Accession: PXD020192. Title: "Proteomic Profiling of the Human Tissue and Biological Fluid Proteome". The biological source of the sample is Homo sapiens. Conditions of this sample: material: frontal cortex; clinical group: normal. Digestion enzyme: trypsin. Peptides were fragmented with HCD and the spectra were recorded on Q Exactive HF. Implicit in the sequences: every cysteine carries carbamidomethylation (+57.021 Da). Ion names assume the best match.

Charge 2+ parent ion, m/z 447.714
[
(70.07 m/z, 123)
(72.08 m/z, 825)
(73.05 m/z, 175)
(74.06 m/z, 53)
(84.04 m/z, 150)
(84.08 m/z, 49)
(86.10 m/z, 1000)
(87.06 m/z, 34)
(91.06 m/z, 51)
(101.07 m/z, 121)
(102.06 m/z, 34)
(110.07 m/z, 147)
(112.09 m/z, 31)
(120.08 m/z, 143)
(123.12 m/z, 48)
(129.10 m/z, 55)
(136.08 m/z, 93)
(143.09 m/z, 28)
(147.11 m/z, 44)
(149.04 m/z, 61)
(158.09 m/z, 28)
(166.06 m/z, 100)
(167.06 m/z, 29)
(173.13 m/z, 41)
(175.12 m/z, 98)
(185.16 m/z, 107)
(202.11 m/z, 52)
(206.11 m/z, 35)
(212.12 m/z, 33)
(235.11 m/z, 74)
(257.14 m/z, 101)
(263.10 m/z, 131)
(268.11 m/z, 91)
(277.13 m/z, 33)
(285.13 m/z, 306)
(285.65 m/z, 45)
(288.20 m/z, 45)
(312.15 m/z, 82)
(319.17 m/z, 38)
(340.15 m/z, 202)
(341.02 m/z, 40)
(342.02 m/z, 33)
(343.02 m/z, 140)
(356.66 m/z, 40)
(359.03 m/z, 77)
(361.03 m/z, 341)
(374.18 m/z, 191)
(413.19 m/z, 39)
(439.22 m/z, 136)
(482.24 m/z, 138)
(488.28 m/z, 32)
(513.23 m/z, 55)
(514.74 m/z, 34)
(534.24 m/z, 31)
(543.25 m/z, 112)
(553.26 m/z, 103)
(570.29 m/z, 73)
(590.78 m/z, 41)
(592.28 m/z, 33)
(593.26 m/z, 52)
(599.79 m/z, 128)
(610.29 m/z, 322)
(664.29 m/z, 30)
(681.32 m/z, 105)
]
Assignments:
84.04 → Imm-Q-17
101.07 → Imm-Q
110.07 → Imm-H
112.09 → Imm-R-17
120.08 → Imm-F
136.08 → Imm-Y
158.09 → y_1-17
175.12 → y_1
257.14 → a_2
285.13 → b_2
319.17 → y_3
374.18 → y_6^2+
413.19 → b_3
482.24 → y_4
592.28 → y_5-18
593.26 → y_5-17
610.29 → y_5
Possible peptides:
1. FHQYSGR 98%
Modified residues: none
Chemical formula: C40H55N13O11
Theoretical neutral mass: 893.4144 Da
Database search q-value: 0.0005
Taxon: Homo sapiens
Cleavage: one end was not made by the enzyme
Order not fixed by the main ion series: S5-G6